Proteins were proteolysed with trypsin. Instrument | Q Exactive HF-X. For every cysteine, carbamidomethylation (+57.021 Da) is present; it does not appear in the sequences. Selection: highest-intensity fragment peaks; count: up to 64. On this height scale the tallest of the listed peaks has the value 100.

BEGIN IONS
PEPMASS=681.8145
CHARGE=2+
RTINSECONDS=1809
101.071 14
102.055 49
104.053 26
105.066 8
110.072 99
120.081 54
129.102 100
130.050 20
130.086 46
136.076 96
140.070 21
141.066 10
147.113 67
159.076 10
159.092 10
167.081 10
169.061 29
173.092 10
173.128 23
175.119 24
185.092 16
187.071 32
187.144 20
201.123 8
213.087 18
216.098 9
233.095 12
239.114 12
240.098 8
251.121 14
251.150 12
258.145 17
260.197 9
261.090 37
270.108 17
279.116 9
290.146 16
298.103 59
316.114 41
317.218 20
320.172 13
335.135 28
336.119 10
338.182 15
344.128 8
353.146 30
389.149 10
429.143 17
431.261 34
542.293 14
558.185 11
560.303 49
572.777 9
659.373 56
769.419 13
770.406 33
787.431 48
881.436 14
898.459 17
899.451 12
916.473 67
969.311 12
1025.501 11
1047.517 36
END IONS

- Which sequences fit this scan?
  EGEMEQVENGLK (confidence 0.99)

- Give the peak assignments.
  129.102 [y1-H2O], 147.113 [y1], 916.473 [y8], 298.103 [b3-H2O], 659.373 [y6], 560.303 [y5], 102.055 [a1], 787.431 [y7], 130.086 [y1-NH3], 316.114 [b3], 261.090 [int EM], 1047.517 [y9], 431.261 [y4], 770.406 [y7-NH3], 187.071 [b2], 169.061 [b2-H2O], 104.053 [imm(M)], 317.218 [y3], 898.459 [y8-H2O], 429.143 [b4-H2O], 101.071 [imm(Q)], 542.293 [y5-H2O], 769.419 [y7-H2O], 233.095 [int EM-CO], 899.451 [y8-NH3], 558.185 [b5-H2O], 389.149 [int MEQ], 159.076 [a2], 260.197 [y2]

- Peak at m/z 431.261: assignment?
  Ion: y4. m/z: 431.261. Corresponds to the last 4 residues (NGLK), charge 1+.

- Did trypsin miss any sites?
  Count: 0.